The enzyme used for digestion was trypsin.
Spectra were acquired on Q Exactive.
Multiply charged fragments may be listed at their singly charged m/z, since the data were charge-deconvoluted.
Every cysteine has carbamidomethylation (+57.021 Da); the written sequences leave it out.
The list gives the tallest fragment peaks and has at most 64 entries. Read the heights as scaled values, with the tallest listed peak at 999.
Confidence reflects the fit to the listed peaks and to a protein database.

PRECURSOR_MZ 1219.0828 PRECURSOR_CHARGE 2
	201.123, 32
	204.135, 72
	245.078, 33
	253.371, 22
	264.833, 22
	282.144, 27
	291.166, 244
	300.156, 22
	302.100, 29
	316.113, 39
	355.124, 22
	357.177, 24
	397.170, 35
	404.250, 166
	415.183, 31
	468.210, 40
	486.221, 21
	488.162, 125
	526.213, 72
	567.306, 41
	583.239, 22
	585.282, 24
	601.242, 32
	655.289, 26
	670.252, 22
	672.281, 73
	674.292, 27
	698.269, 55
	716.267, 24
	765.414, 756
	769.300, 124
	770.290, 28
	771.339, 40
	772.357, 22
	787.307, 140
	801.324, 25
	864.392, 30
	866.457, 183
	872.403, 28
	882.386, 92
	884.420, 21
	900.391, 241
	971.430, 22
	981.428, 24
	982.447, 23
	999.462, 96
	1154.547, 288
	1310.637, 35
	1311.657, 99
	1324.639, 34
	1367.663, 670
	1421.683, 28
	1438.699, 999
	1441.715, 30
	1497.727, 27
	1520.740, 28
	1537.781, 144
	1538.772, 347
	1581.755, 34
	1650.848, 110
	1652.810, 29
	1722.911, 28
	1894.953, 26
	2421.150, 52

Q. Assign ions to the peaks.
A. 204.14 -> y2 +GK, 291.17 -> y3 +S, 404.25 -> y4 +L, 567.31 -> y5 +Y, 765.41 -> y7 +PT, 866.46 -> y8 +T, 1154.55 -> y10 +CQ, 1310.64 -> y12 +GV, 1367.66 -> y13 +G, 1438.70 -> y14 +A, 1537.78 -> y15 +V, 1650.85 -> y16 +L, 300.16 -> b3 +EVA, 415.18 -> b4 +D, 601.24 -> b6 +EG, 716.27 -> b7 +D, 787.31 -> b8 +A, 900.39 -> b9 +L, 999.46 -> b10 +V, 1421.68 -> y14-NH3, 1520.74 -> y15-NH3, 282.14 -> b3-H2O, 397.17 -> b4-H2O, 526.21 -> b5-H2O, 583.24 -> b6-H2O, 698.27 -> b7-H2O, 769.30 -> b8-H2O, 882.39 -> b9-H2O, 201.12 -> a2, 872.40 -> a9, 245.08 -> DE internal, 302.10 -> DEG internal, 316.11 -> ADE internal, 357.18 -> GDAL internal

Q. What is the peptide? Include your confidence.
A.
  EVADEGDALVAGGVCQTPTYLSGK, probability 99%